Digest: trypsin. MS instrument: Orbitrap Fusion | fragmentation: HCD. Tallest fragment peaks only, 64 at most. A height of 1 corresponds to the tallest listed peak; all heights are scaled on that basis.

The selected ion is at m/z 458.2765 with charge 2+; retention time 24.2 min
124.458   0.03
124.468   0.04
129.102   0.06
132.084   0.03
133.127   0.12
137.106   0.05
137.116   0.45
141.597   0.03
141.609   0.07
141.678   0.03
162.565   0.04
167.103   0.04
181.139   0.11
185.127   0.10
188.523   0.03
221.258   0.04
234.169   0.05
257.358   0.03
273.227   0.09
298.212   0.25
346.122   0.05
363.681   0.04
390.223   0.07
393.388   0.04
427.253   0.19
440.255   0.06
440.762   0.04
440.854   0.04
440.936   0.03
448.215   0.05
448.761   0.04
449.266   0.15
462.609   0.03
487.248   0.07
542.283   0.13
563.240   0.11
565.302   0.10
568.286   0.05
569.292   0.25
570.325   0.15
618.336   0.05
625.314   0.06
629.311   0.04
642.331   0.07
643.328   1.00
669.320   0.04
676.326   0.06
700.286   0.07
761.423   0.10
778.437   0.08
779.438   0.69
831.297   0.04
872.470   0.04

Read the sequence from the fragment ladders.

At charge 2+, a precursor m/z of 458.2765 gives a neutral mass of 914.538 Da.

Start at 19.018 (water plus a proton) and follow the y series from the C-terminus:
y1 185.127: +166.109 = R(+10.01)
y2 298.212: +113.085 = L/I
y3 427.253: +129.041 = E
y4 542.283: +115.030 = D
y5 643.328: +101.045 = T
y6 779.438: +136.110 = K(+8.01)
From the final y ion to the whole peptide (MH+): 136.11 = K(+8.01)

From a start of one proton (1.007), the b ions read from the N-terminal end:
b 273.227: +272.220 = an unassigned stretch
b 618.336: +345.109 = an unassigned stretch
From the last b ion to the whole peptide (MH+, less water): 279.20 = an unassigned stretch

Peptide: K[Label:13C(6)15N(2)]K[Label:13C(6)15N(2)]TDELR[Label:13C(6)15N(4)] | calculated mass: 914.540 Da. The mass differences alone cannot distinguish L from I.

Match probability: 0.99
Fragment assignments: 185.127: y1+, 298.212: y2+, 427.253: y3+, 542.283: y4+, 643.328: y5+, 779.438: y6+, 390.223: y6++, 273.227: b2+, 618.336: b5+, 625.314: y5-H2O+, 761.423: y6-H2O+, 449.266: p-H2O++